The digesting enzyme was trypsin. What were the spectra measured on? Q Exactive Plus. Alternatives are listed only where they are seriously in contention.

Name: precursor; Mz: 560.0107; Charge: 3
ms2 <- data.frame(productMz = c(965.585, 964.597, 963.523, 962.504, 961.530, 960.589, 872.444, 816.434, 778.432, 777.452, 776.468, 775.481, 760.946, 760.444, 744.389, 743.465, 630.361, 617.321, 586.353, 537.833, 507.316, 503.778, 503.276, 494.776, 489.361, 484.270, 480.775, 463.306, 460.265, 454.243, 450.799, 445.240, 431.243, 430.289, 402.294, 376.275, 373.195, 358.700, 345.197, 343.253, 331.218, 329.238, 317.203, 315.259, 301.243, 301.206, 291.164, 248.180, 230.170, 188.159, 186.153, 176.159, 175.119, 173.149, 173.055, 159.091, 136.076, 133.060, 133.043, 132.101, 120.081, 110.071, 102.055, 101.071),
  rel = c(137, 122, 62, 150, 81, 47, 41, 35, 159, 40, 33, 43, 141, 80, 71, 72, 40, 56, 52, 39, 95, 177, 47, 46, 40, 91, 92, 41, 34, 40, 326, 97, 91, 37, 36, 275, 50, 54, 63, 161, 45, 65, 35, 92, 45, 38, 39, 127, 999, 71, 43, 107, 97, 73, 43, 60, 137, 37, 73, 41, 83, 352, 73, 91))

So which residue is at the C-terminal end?
Lysine (K)

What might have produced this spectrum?
1. [TMT6plex]-VK[TMT6plex]VN[Deamidated]GVDMK[TMT6plex] (high)

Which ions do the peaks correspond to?
y1 = 376.275; y2 = 507.316; y5 = 778.432; b1 = 329.238; b4 2+ = 450.799; b7 2+ = 586.353; a1 = 301.243; intact tag = 230.170

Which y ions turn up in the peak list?
y1, y2 and y5.